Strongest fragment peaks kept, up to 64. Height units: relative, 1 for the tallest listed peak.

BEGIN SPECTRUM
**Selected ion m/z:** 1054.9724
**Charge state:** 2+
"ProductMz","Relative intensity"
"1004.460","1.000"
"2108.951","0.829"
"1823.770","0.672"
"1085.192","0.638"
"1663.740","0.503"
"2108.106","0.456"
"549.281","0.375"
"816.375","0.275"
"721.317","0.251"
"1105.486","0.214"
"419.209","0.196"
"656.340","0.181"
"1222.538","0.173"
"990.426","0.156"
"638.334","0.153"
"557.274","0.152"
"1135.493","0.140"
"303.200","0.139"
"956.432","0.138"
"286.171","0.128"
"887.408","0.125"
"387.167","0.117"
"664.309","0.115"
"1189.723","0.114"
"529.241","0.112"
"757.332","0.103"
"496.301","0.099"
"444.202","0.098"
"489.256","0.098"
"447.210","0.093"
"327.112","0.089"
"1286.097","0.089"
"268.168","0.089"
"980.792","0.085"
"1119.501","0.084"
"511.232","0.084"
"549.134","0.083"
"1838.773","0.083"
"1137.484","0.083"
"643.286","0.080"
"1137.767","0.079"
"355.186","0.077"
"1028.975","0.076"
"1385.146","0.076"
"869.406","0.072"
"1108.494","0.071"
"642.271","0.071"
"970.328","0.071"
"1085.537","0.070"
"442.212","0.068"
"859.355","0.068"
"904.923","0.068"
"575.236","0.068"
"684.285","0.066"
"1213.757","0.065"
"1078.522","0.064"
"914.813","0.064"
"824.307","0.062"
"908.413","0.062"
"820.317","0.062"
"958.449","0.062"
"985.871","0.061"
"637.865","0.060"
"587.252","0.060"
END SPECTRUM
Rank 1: SVVC[+57.0215]PIC[+57.0215]ASMPWGDPNYR (99%)
PTMs: carbamidomethylation on C4 and carbamidomethylation on C7 | Molecular formula: C91H137N25O27S3 | Monoisotopic mass: 2107.9278 Da | Intensity explained: 56% | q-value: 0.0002 | Protein match: E3 ubiquitin-protein ligase RNF114 (RNF114, Q9Y508) | Location: 170-187
Matched peaks: 1004.460 -> y8, 2108.951 -> prec, 1823.770 -> y15, 1663.740 -> y14, 549.281 -> y4, 816.375 -> b7, 721.317 -> y6, 1105.486 -> b10, 656.340 -> b6, 1222.538 -> y10, 638.334 -> b6-H2O, 1135.493 -> y9, 956.432 -> b9-H2O, 286.171 -> b3, 887.408 -> b8, 387.167 -> int. ASMP, 664.309 -> y5, 529.241 -> int. PIC[+57.0215]AS, 268.168 -> b3-H2O, 869.406 -> b8-H2O, 442.212 -> int. PIC[+57.0215]A

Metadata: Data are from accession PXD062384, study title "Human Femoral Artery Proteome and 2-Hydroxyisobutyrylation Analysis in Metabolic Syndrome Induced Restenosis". Sample organism: Homo sapiens. Tissue ground in liquid nitrogen, lysed in Triton X-100 buffer with protease inhibitors, acetone precipitated, trypsin digested, reduced and alkylated, desalted on Strata X SPE; Khib peptide enrichment for the modification analysis; timsTOF Pro LC-MS/MS. The protease used was trypsin. Instrument for these spectra: timsTOF Pro. Fragment peaks have been charge-reduced to 1+ wherever their charge could be determined.